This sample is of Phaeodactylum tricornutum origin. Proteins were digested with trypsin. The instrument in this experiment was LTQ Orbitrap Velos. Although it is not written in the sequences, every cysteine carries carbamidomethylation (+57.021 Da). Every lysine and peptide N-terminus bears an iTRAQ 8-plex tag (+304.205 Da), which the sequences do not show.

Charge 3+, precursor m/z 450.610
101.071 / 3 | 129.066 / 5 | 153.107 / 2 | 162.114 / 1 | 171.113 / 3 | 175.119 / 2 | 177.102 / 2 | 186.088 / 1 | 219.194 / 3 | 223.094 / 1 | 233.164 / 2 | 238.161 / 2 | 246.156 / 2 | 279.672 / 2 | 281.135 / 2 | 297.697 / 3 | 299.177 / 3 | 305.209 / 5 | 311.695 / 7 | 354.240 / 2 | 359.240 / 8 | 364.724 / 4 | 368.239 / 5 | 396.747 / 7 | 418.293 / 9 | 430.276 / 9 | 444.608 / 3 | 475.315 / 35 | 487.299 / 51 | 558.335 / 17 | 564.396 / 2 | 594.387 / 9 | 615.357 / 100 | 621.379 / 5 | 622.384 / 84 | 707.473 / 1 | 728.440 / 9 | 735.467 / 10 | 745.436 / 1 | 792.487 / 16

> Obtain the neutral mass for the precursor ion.
Multiplying (m/z − 1.00728) by 3 gives a neutral mass of 1348.808 Da.

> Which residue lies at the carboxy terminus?
R (arginine).

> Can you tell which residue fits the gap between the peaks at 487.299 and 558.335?
Spacing 71.036 -> alanine (A), residue mass 71.037.

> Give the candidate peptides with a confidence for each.
IGFIGAGAIAR
Conf.: 99%

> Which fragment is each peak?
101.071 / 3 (int. GA-CO) | 129.066 / 5 (int. GA) | 153.107 / 2 (none) | 162.114 / 1 (none) | 171.113 / 3 (int. IG) | 175.119 / 2 (y(1)) | 177.102 / 2 (none) | 186.088 / 1 (int. GAG) | 219.194 / 3 (none) | 223.094 / 1 (none) | 233.164 / 2 (none) | 238.161 / 2 (none) | 246.156 / 2 (y(2)) | 279.672 / 2 (y(6)^2) | 281.135 / 2 (none) | 297.697 / 3 (none) | 299.177 / 3 (none) | 305.209 / 5 (none) | 311.695 / 7 (none) | 354.240 / 2 (none) | 359.240 / 8 (y(3)) | 364.724 / 4 (y(8)^2) | 368.239 / 5 (none) | 396.747 / 7 (none) | 418.293 / 9 (b(1)) | 430.276 / 9 (y(4)) | 444.608 / 3 (prec-H2O^3) | 475.315 / 35 (b(2)) | 487.299 / 51 (y(5)) | 558.335 / 17 (y(6)) | 564.396 / 2 (none) | 594.387 / 9 (a(3)) | 615.357 / 100 (y(7)) | 621.379 / 5 (none) | 622.384 / 84 (b(3)) | 707.473 / 1 (a(4)) | 728.440 / 9 (y(8)) | 735.467 / 10 (b(4)) | 745.436 / 1 (none) | 792.487 / 16 (b(5))

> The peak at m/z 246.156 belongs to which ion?
Ion y(2) is the peak at m/z 246.156: the last 2 residues (AR), charge 1+.

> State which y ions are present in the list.
y1, y2, y3, y4, y5, y6, y7 and y8.

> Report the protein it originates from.
Ornithine cyclodeaminase (PTTT1_LOCUS48547, A0A8J9X9H9), residues 163 to 173.

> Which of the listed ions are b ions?
b1, b2, b3, b4 and b5.